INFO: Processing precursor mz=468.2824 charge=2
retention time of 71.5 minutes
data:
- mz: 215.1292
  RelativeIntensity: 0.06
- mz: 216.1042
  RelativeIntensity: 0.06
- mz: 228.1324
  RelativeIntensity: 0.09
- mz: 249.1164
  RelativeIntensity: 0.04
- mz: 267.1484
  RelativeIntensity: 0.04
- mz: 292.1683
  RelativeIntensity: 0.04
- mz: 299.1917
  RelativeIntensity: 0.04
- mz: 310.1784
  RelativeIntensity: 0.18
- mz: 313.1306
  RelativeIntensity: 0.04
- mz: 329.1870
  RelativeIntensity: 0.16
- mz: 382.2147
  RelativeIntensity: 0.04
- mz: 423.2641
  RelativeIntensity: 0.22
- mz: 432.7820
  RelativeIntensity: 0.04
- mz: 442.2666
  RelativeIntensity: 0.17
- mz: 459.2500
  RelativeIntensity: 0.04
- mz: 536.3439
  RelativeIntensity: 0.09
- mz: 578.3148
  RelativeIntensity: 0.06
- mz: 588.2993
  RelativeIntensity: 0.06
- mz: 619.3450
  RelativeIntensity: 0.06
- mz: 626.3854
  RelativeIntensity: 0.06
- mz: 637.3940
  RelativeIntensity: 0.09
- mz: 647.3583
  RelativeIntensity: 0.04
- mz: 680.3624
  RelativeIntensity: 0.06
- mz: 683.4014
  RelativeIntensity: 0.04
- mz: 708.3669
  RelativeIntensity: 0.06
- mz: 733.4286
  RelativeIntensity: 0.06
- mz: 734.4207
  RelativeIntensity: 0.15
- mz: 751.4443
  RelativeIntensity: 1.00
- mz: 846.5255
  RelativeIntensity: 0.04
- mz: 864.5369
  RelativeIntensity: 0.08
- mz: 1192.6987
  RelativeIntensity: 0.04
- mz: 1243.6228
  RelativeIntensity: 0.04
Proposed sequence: ALNTILYK
Match confidence: high
Chemical formula: C44H74N10O12; Monoisotopic mass: 934.5488 Da; Explained intensity: 68%; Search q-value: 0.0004; Organism: Xenopus laevis; Measured neutral mass: 934.550 Da
Peak annotations: y2 +YK 310.1784; y3 +L 423.2641; y4 +I 536.3439; y5 +T 637.3940; y6 +N 751.4443; y7 +L 864.5369; b6 626.3854; y2-H2O 292.1683; y6-H2O 733.4286; y6-NH3 734.4207; y7-H2O 846.5255; b4-H2O 382.2147; LNTI internal 442.2666

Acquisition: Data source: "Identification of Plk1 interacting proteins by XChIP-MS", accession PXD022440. Organism: Xenopus laevis. Experimental condition: material: chromatin immunoprecipitate from sperm nuclei replicated in egg extract; extract: formaldehyde cross-linked chromatin immunoprecipitation, in-gel tryptic digest. Protein digestion was performed with trypsin. Spectra were acquired on TripleTOF 4600.